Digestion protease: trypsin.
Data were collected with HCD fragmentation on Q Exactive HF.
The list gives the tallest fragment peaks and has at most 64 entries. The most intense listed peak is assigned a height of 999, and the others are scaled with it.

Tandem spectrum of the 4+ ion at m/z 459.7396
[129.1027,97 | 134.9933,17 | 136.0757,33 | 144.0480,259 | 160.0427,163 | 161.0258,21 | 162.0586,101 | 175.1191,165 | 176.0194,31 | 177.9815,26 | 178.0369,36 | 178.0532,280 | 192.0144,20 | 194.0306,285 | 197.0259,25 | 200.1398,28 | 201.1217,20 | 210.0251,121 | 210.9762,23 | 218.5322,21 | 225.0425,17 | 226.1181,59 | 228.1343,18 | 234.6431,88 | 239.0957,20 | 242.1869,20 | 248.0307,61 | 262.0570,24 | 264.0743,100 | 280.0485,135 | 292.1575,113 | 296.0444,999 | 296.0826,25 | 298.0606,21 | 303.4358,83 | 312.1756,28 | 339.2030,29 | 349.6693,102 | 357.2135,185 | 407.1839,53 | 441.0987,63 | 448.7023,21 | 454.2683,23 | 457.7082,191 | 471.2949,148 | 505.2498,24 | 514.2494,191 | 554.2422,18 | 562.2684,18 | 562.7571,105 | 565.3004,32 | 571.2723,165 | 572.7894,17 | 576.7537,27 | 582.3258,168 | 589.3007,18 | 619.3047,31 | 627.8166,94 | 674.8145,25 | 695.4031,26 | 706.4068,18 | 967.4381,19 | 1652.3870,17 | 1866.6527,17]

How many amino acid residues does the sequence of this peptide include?
15 residues.

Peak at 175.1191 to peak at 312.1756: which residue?
The separation is 137.0565, consistent with histidine (H) at residue mass 137.0589.

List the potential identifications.
  KLDPQLNLTDDDRHR, 0.99

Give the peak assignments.
y1 175.12, y2 312.18, y3^2 234.64, y4^2 292.16, y5^2 349.67, y6^2 407.18, y7^2 457.71, y8^2 514.25, y9^2 571.27, y10^2 627.82, b2 242.19, b3 357.21, b4 454.27, b5 582.33, b6 695.40, y7-H2O^2 448.70, y8-H2O^2 505.25, y9-H2O^2 562.27, y9-NH3^2 562.76, y10-NH3^2 619.30, b3-H2O 339.20, b5-NH3 565.30

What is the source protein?
SANT domain-containing protein (Dvir\GJ16605, A0A0Q9W733), residues 1447 to 1461.